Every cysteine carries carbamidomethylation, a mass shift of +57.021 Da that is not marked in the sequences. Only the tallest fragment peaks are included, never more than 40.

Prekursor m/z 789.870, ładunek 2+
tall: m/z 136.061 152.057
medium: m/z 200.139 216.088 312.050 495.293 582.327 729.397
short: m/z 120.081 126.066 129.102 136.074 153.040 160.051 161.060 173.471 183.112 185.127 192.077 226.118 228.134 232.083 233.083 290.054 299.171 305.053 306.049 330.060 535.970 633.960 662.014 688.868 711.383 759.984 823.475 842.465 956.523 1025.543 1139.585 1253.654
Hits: {"NLNNS[Phospho]NLFSPVNR[Label:13C(6)15N(4)]": 0.99}
Molecular formula: C57[13C]6H102N17[15N]4O24P
Calculated mass: 1577.7227 Da
Matched intensity: 22%
From protein: Nuclear pore complex protein Nup98-Nup96 (NUP98, P52948)
Protein positions: 604-616
Taxon: Homo sapiens
Residues the ladder does not order: N1-L2, N3-S5, P10-V11
Marked peaks: y4 495.293 | a2 200.139 | y5 582.327 | y6 729.397 | F immonium 120.081 | b2 228.134 | y1 185.127 | y10-98 1139.585 | y11-98 1253.654 | y9-98 1025.543 | y2 299.171 | y6-18 711.383 | y8 956.523 | y7 842.465

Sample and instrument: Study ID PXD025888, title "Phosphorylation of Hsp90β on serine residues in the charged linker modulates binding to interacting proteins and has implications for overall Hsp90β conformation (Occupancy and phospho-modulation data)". The origin of the sample is Homo sapiens. The mass spectrometer used for acquisition was Orbitrap Fusion.